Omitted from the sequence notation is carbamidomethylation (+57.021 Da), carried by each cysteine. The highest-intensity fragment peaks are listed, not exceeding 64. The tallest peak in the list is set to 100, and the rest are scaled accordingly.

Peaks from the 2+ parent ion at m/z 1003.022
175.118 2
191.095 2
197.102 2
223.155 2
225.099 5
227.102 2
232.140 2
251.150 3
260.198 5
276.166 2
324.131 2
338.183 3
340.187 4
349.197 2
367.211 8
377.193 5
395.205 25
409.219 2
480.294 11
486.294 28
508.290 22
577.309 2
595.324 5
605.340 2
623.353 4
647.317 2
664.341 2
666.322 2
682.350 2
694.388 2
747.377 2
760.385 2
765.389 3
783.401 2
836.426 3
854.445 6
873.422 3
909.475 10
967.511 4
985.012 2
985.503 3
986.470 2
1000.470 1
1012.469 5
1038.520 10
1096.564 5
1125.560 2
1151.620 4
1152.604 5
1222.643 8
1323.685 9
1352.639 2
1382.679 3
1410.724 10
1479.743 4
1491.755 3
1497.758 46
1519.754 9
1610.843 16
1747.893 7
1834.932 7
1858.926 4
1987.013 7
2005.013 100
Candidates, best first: {"VASHISSTAIEGGTAHPELK": "secure, 99%"}
Mods: none
Share of listed intensity explained: 70%
Bonds covered: 15 of 19
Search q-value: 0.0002
Source protein: Cyclic dehypoxanthine futalosine synthase (mqnE2, A0ABY3Z4A0)
Protein positions: 375-394
Protein's organism: Streptomyces rimosus
Neutral mass: 2004.029 Da
What each peak is: 1497.76 is y15 | 486.29 is y4 | 395.21 is b4 | 508.29 is b5 | 1610.84 is y16 | 480.29 is a5 | 909.48 is y9 | 1038.52 is y10 | 1410.72 is y14 | 1519.75 is b16 | 1323.69 is y13 | 1222.64 is y12 | 367.21 is a4 | 1747.89 is y17 | 1834.93 is y18 | 854.45 is b9 | 225.10 is internal SH | 595.32 is b6 | 260.20 is y2 | 1096.56 is b11 | 377.19 is b4-H2O | 623.35 is y5 | 1858.93 is b19 | 1151.62 is y11 | 967.51 is b10 | 340.19 is internal PEL | 1479.74 is y15-H2O | 836.43 is b9-H2O | 338.18 is internal SHI | 873.42 is b18^2+ | 251.15 is internal HI | 1491.76 is a16 | 1382.68 is b15 | 765.39 is b8-H2O | 694.39 is y6 | 682.35 is b7 | 760.39 is b16^2+ | 197.10 is internal SH-CO | 577.31 is b6-H2O | 227.10 is internal PE | 605.34 is y5-H2O | 664.34 is b7-H2O | 409.22 is internal ASHI | 783.40 is b8 | 647.32 is b14-H2O^2+ | 223.16 is internal HI-CO

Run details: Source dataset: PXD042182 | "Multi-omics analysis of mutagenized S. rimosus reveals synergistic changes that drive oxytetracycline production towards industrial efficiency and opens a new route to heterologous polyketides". Organism: Streptomyces rimosus subsp. rimosus. Sample details: material: cells. The digestion used trypsin. Measured on Q Exactive HF. These are deconvoluted peaks, so an ion of higher charge, the precursor included, can appear at its 1+ m/z.